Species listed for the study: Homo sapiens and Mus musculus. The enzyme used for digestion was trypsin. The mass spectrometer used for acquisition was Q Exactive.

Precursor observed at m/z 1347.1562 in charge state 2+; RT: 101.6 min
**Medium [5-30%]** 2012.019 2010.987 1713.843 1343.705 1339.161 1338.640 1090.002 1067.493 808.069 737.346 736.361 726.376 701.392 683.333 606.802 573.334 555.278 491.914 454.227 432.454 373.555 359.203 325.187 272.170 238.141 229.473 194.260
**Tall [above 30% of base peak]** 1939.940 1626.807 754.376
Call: PVQETQAPESPGENSEQALQTLSPR
Confidence in the match: firm
PTMs: none
Elemental formula: C112H181N33O44
Mass error: +1.4 ppm
Matched intensity: 83%
Backbone bonds with an ion: 12 of 24
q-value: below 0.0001
From protein: Mitochondrial antiviral-signaling protein (MAVS, Q7Z434)
Position in protein: 143-167
Organism: Homo sapiens
Residues the ladder does not order: P1-Q3, P8-E9, P11-E13, N14-L19, T21-L22, P24-R25
Matched peaks:
mz,ion
1939.94,y18
1626.81,y15
754.38,b7
2010.99,y19
1713.84,y16
359.20,y3
701.39,y6
454.23,b4
573.33,y5
325.19,b3
272.17,y2
683.33,b6
737.35,b7-NH3
736.36,b7-H2O
555.28,b5
1343.71,y12
1067.49,b10
1338.64,precursor-NH3^2
726.38,a7